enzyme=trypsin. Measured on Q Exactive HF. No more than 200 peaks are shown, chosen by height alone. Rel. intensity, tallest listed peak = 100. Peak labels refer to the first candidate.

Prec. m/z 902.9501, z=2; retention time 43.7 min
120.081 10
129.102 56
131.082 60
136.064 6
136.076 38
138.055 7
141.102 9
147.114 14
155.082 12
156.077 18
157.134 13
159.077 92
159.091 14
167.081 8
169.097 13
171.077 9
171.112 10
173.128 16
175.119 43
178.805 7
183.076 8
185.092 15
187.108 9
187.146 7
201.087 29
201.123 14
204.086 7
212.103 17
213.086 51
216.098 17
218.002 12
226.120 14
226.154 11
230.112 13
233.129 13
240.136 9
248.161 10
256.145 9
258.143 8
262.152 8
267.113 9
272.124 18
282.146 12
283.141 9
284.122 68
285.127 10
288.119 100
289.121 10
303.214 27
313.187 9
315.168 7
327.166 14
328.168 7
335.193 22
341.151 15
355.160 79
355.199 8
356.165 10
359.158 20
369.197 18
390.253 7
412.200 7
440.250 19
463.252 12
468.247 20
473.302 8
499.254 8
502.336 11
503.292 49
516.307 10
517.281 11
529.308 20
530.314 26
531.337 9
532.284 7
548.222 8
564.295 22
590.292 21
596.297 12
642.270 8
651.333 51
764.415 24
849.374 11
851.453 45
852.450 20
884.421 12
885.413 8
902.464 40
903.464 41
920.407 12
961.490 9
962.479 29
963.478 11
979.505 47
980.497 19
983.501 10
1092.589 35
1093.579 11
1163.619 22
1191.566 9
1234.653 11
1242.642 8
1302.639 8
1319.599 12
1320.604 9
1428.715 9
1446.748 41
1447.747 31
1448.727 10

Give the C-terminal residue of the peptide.
That is lysine (K).

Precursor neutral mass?
1803.886 Da, found by subtracting 1.00728 from the m/z and multiplying the difference by 2.

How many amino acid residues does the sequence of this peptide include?
The peptide is 18 residues long.

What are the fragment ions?
y1 +K 147.114, y2 +T 248.161, y3 +S 335.193, y4 +Q 463.252, y5 +T 564.295, y6 +S 651.333, y7 +L 764.415, y8 +S 851.453, y9 +Q 979.505, y10 +I 1092.589, y11 +A 1163.619, y12 +A 1234.653, y14 +PD 1446.748, b2 +SA 159.077, b3 +E 288.119, b4 +A 359.158, b7 +PDA 642.270, y1-H2O 129.102, y9-H2O 961.490, y9-NH3 962.479, y14-H2O 1428.715, b4-H2O 341.151, a2 131.082, int. AEA 272.124, int. APD 284.122, int. AIQ 313.187, int. APDA 355.160, int. PDAAI 468.247, int. APD 13C 285.127, b3 13C 289.121, int. APDA 13C 356.165, y8 13C 852.450, y9-NH3 13C 963.478, y14 13C 1447.747

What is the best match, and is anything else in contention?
{"SAEAPDAAIQSLSTQSTK": 0.99}

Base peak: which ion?
At m/z 288.119 the ion is b3, which denotes the first 3 residues (SAE), charge 1+.

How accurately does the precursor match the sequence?
The error is +0.3 ppm, given a calculated m/z of 902.9498.

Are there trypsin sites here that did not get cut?
No site was missed.

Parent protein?
Proteinase inhibitor, propeptide (IFM46972_07055, A0A8H3RWV7, Aspergillus udagawae), residues 58 to 75 (not unique: other genes encoding it, 1).